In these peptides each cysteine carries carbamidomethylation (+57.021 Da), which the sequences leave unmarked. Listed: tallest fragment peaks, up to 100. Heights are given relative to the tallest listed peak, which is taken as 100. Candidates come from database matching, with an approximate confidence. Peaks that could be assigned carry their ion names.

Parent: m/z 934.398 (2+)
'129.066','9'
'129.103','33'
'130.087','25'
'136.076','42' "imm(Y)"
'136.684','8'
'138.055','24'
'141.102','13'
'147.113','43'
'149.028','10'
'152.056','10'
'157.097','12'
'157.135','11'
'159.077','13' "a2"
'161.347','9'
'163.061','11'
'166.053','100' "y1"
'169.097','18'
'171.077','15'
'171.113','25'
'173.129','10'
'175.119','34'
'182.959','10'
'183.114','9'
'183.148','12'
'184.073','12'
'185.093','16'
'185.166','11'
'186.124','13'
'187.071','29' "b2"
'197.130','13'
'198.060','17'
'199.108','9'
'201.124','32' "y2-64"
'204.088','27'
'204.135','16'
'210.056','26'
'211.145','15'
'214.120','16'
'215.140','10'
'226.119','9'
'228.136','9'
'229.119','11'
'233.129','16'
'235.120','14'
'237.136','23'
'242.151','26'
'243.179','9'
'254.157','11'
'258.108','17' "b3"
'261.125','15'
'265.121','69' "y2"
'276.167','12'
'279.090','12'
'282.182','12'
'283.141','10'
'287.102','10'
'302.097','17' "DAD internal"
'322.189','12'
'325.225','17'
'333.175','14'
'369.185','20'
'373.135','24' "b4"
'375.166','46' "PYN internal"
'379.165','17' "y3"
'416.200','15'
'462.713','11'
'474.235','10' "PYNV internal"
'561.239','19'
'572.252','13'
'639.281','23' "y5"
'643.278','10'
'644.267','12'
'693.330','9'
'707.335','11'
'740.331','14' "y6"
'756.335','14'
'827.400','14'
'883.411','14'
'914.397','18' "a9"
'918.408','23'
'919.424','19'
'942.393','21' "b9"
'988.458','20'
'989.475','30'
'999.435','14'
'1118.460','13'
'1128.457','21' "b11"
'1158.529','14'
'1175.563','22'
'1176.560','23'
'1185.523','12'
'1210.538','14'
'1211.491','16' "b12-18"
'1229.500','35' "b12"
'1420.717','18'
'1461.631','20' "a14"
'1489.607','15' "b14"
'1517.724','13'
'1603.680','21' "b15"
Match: ADADLGDFHGETPYNVM(ox)
Conf.: very high, 99%
Modifications: oxidation on M17
Molecular formula: C80H114N20O30S
Monoisotopic mass: 1866.7730 Da
Cleavages seen: 9 of 16
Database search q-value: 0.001
From protein: Calreticulin (crt-1, P27798)
Residues: 111-127
Order not shown by the fragments: A1-D2, L5-H9, G10-E11, P13-Y14

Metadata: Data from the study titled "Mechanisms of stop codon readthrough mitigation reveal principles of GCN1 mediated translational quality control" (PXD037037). Species listed for the study: Caenorhabditis elegans and Homo sapiens. The digestion used trypsin. Note that the data were acquired on Q Exactive HF with HCD fragmentation.